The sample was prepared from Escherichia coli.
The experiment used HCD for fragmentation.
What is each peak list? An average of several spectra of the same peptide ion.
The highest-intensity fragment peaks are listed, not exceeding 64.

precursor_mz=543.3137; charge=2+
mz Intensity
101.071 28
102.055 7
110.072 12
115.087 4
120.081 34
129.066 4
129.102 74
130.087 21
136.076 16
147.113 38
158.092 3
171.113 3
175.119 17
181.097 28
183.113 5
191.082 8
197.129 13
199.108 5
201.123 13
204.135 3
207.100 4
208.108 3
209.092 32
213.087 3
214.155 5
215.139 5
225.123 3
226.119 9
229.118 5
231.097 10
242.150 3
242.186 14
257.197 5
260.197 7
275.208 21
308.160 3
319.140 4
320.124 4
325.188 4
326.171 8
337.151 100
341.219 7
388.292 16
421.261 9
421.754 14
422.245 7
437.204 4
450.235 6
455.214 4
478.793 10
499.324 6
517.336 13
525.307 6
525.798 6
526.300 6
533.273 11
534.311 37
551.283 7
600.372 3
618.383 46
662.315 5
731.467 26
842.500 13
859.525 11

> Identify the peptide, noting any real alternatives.
EPQLTELKK
Certainty: confident, 99%
Alternative assignments: none

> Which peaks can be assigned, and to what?
y1 147.113; y2 275.208; y3 388.292; y4 517.336; y5 618.383; y6 731.467; y7 859.525; y8(2+) 478.793; y1-H2O 129.102; y1-NH3 130.087; y2-H2O 257.197; y4-H2O 499.324; y5-H2O 600.372; y7-NH3 842.500; y7-H2O(2+) 421.261; y7-NH3(2+) 421.754; b2-H2O 209.092; b3-H2O 337.151; b4-H2O 450.235; b5-H2O 551.283; a1 102.055; a2 199.108; precursor-H2O(2+) 534.311; int LT-H2O 197.129; int TE-H2O 213.087; int QL-CO 214.155; int LT 215.139; int PQ 226.119; int TE 231.097; int QL 242.150; int LK 242.186; Imm-Q 101.071

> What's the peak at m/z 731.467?
m/z 731.467 = y6; the last 6 residues (LTELKK), charge 1+.